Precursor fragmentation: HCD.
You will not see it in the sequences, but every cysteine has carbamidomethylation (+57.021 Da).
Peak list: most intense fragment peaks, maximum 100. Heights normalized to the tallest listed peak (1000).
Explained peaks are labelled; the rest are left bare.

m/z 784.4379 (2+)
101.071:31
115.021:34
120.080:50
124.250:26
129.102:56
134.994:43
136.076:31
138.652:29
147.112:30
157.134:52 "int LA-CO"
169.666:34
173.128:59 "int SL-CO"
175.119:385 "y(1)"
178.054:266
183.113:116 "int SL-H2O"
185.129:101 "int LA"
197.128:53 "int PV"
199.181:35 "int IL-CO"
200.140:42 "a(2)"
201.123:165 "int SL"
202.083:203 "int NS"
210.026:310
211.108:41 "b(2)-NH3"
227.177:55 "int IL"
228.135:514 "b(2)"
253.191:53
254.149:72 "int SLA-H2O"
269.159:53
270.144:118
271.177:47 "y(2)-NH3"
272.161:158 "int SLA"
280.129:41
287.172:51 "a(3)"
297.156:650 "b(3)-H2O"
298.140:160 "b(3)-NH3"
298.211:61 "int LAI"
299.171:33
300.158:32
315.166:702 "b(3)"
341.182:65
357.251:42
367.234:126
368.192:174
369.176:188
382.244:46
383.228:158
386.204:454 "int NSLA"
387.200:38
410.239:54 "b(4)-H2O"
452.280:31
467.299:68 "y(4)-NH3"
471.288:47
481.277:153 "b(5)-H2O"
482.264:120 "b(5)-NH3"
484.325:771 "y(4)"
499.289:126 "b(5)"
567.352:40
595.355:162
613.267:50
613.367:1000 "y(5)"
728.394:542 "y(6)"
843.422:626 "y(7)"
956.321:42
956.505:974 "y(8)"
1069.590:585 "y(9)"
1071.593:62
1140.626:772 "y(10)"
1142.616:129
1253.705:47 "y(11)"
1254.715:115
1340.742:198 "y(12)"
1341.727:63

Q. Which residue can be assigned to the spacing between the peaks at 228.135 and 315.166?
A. That is a gap of 87.031, so it matches serine (S) (residue mass 87.032).

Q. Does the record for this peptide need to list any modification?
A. Modifications to report: none.

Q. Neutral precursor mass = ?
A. Subtract 1.00728 from the m/z and multiply the result by 2: 1566.861 Da.

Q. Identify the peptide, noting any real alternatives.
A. INSLAILDDEPVIR, probability 0.99

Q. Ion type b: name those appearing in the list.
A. b2, b3 and b5.

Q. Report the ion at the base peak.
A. The peak at m/z 613.367 is assigned to y(5), which represents the last 5 residues (EPVIR), charge 1+.

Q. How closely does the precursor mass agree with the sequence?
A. The expected m/z is 784.4381, making the error -0.3 ppm.

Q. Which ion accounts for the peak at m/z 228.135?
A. The peak at m/z 228.135 belongs to b(2), i.e. the first 2 residues (IN), charge 1+.